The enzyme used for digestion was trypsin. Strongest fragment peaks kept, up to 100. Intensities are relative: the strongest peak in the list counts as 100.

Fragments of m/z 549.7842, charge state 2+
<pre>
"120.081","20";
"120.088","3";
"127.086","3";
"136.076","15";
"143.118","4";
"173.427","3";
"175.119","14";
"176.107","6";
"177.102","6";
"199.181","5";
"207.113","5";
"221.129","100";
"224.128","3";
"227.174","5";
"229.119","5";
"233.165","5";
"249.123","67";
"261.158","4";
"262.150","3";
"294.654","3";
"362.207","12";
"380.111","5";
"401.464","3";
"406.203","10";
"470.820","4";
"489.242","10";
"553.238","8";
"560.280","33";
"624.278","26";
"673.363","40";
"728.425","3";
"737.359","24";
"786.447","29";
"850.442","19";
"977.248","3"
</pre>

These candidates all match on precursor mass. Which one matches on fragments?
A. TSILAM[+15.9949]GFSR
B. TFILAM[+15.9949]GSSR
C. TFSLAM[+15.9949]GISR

Which one? B, TFILAM[+15.9949]GSSR.

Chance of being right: 99%
Annotated peaks: 120.081 = immonium F, 175.119 = y1, 199.181 = int(IL-28), 221.129 = a2, 227.174 = int(IL), 233.165 = int(FI-28), 249.123 = b2, 261.158 = int(FI), 262.150 = y2, 362.207 = b3, 406.203 = y4, 489.242 = y5-64, 553.238 = y5, 560.280 = y6-64, 624.278 = y6, 673.363 = y7-64, 737.359 = y7, 786.447 = y8-64, 850.442 = y8